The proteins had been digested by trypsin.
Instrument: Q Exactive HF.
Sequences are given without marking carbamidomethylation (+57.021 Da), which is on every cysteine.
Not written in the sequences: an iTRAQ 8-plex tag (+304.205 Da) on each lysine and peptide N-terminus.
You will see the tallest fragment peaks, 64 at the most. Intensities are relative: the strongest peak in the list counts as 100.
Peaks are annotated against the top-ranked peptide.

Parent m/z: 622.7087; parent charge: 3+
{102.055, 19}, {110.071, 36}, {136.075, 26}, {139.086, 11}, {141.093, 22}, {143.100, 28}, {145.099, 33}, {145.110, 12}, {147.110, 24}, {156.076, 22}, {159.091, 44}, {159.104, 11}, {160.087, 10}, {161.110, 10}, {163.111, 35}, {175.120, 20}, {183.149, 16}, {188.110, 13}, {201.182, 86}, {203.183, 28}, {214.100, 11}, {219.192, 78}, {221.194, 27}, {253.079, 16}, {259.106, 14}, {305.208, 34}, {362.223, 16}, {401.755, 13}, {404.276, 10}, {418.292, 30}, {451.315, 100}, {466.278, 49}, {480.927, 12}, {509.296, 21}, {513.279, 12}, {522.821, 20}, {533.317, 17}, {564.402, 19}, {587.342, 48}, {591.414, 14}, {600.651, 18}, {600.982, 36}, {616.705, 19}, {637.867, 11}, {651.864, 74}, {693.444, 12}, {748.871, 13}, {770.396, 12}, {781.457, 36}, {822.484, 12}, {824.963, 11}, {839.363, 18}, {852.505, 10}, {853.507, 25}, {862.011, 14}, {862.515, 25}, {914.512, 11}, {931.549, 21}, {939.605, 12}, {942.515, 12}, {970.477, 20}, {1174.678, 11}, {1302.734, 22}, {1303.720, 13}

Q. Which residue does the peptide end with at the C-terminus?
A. K, lysine.

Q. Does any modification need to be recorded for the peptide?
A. No, none to report.

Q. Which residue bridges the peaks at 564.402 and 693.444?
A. The distance between the peaks is 129.042, which fits the residue mass of glutamate (E), 129.043.

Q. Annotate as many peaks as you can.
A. 451.315 -> y1 +K, 564.402 -> y2 +I, 693.444 -> y3 +E, 822.484 -> y4 +E, 418.292 -> b1 +I, 401.755 -> b4²⁺ +RVE, 931.549 -> b5 +E, 466.278 -> b5²⁺, 522.821 -> b6²⁺ +I, 587.342 -> b7²⁺ +E, 651.864 -> b8²⁺ +E, 637.867 -> y8-H2O²⁺, 616.705 -> p-H2O³⁺, 102.055 -> Imm-E

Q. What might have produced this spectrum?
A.
#1 IRVEEIEEIK [confident, 99%]

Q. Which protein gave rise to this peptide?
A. Paramyosin (C7M84_006921, A0A3R7QCP1), residues 265 to 274.

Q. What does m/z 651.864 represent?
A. m/z 651.864 = b8²⁺; the first 8 residues (IRVEEIEE), charge 2+.

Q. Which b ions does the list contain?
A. b1, b4, b5, b6, b7 and b8.

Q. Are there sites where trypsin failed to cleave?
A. No cut occurred after R2, so the count is 1.